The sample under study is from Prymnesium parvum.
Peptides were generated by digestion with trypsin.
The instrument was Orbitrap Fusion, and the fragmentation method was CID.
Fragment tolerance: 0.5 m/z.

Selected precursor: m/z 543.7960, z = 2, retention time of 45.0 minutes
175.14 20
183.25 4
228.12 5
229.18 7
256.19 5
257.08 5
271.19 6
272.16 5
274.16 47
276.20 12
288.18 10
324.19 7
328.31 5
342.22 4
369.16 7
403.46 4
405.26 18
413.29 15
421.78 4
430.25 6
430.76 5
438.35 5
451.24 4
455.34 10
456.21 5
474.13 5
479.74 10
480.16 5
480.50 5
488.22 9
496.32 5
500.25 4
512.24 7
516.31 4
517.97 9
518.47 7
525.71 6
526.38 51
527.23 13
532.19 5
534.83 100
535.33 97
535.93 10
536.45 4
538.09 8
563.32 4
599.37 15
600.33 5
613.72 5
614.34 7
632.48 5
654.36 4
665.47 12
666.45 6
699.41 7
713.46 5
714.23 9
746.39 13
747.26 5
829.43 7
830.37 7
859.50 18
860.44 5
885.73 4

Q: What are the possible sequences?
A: QVLNNLETR (prob. 0.99)

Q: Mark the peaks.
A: 175.14 = y1, 228.12 = b2, 276.20 = y2, 324.19 = b3-17, 405.26 = y3, 430.25 = y7^2, 438.35 = b4-17, 455.34 = b4, 479.74 = y8^2, 500.25 = y4-18, 534.83 = precursor-18^2, 614.34 = y5-18, 665.47 = b6-17, 666.45 = b6-17 iso1, 746.39 = y6, 747.26 = y6 iso1, 859.50 = y7, 860.44 = y7 iso1

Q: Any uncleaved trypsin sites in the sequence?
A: No missed sites.

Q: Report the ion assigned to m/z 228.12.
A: m/z 228.12 = b2; the first 2 residues (QV), charge 1+.